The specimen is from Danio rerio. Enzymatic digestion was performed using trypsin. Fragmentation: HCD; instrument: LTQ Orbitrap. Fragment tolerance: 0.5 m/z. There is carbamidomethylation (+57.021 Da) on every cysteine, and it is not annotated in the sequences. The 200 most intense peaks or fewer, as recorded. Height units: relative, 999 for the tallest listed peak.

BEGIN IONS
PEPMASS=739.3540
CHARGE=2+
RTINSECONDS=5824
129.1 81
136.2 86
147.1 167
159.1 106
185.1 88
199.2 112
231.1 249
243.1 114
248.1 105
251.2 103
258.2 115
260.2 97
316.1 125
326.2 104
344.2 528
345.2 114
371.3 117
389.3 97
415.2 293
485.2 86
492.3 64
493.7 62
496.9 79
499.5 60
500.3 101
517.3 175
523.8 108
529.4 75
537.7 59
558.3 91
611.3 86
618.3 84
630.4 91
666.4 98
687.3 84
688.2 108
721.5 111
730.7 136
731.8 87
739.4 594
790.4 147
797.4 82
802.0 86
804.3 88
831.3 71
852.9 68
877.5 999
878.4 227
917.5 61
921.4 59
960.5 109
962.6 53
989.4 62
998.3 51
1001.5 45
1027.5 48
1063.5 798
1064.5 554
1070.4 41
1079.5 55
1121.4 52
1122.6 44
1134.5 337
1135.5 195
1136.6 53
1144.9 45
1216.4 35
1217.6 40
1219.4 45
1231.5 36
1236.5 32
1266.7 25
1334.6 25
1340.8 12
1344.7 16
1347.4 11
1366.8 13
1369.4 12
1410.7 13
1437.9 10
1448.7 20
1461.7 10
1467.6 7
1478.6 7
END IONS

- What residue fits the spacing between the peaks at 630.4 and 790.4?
  Difference 160.0, in line with cysteine (C) with carbamidomethylation (residue mass 160.0).

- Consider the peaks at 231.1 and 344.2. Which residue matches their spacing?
  The gap equals 113.1 and corresponds to leucine or isoleucine (L/I), which has a residue mass of 113.1.

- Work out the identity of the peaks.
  {"147.1": "y1", "260.2": "y2", "389.3": "y3", "517.3": "y4", "630.4": "y5", "790.4": "y6", "877.5": "y7", "1063.5": "y8", "1134.5": "y9", "231.1": "b2", "344.2": "b3", "415.2": "b4", "688.2": "b6", "129.1": "y1-H2O", "243.1": "y2-NH3", "371.3": "y3-H2O", "500.3": "y4-NH3", "1344.7": "y11-H2O", "326.2": "b3-H2O", "831.3": "b7-NH3", "316.1": "a3", "159.1": "immonium W", "878.4": "y7 M+1", "1064.5": "y8 M+1", "1135.5": "y9 M+1"}

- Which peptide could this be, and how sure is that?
  DDLAWSCLQELK
Confidence: very strong

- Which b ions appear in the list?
  b2, b3, b4 and b6.

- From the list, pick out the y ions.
  y1, y2, y3, y4, y5, y6, y7, y8 and y9.

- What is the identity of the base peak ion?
  m/z 877.5 is identified as y7, representing the last 7 residues (SCLQELK), charge 1+.

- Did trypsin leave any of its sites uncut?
  Zero.